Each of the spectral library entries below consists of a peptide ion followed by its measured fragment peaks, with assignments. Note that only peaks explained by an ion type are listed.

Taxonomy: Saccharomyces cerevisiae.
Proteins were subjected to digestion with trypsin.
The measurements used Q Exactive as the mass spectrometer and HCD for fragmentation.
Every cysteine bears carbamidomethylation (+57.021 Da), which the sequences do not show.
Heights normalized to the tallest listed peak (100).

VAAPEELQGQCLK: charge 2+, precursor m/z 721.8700
102.06	6	immonium E
129.10	29	y1-H2O
130.09	12	y1-NH3
141.10	7	AP-CO internal
143.12	33	a2
147.11	33	y1
169.10	4	AP internal
171.11	100	b2
199.11	31	PE-CO internal
227.10	48	PE internal
242.15	19	b3
259.09	5	EE internal
260.20	13	y2
356.14	40	PEE internal
420.23	17	y3
592.79	7	y10-NH3²⁺
597.28	6	b6
601.30	81	y10²⁺
605.31	70	y5
636.82	14	y11²⁺
716.33	22	y6-NH3
733.37	30	y6
846.44	40	y7
975.48	42	y8
1104.53	27	y9
1201.58	48	y10
1272.61	7	y11
Assignment confidence: confident, 99%

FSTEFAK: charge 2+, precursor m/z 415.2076
74.06	2	immonium T
84.04	3	immonium E-H2O
84.08	5	immonium K-NH3
102.05	1	immonium E
120.08	100	immonium F
129.10	6	y1-H2O
130.09	4	y1-NH3
147.11	8	y1
200.14	2	y2-H2O
201.12	1	y2-NH3
207.11	14	a2
218.15	6	y2
231.09	3	TE internal
235.11	3	b2
300.12	2	STE-H2O internal
318.13	2	STE internal
365.22	6	y3
378.17	2	TEF internal
465.20	1	b4
494.26	2	y4
595.30	6	y5
682.34	7	y6
Assignment confidence: confident, 99%

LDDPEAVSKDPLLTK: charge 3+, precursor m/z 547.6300
129.10	95	y1-H2O
130.09	25	y1-NH3
147.11	45	y1
201.12	74	a2
229.12	64	b2
248.16	70	y2
361.24	24	y3
571.39	90	y5
649.38	100	y12²⁺
686.41	22	y6
706.88	35	y13²⁺
764.40	32	y14²⁺
764.90	35	y14²⁺+i
901.53	74	y8
1000.61	39	y9
1071.64	31	y10
Assignment confidence: confident, 99%

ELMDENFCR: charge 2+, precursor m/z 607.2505
84.04	12	immonium E-H2O
86.10	49	immonium L/I
87.06	5	immonium N
102.05	9	a1
104.05	70	immonium M
120.08	16	immonium F
158.09	4	y1-NH3
175.12	24	y1
215.14	100	a2
217.14	6	LM-CO internal
219.08	6	MD-CO internal
225.12	11	b2-H2O
243.13	30	b2
245.08	11	DE internal
245.13	5	LM internal
247.07	18	MD internal
318.12	6	y2-NH3
335.15	19	y2
356.16	9	b3-H2O
359.12	4	DEN internal
471.19	4	b4-H2O
482.22	22	y3
579.23	6	y4-NH3
596.26	39	y4
707.29	9	y5-H2O
725.30	38	y5
822.32	4	y6-H2O
823.31	7	y6-NH3
840.33	61	y6
971.37	46	y7
Assignment confidence: confident, 99%

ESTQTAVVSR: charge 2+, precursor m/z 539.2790
84.04	28	immonium E-H2O
101.07	22	immonium Q
102.06	28	a1
112.09	10	immonium R-NH3
158.09	12	y1-NH3
175.12	47	y1
189.09	11	a2
199.07	18	b2-H2O
245.12	9	y2-NH3
262.15	33	y2
300.12	11	b3-H2O
361.22	51	y3
371.71	12	y7-H2O²⁺
422.24	17	y8-H2O²⁺
460.29	47	y4
531.33	68	y5
632.37	100	y6
743.41	14	y7-NH3
760.43	27	y7
861.48	13	y8
Assignment confidence: confident, 99%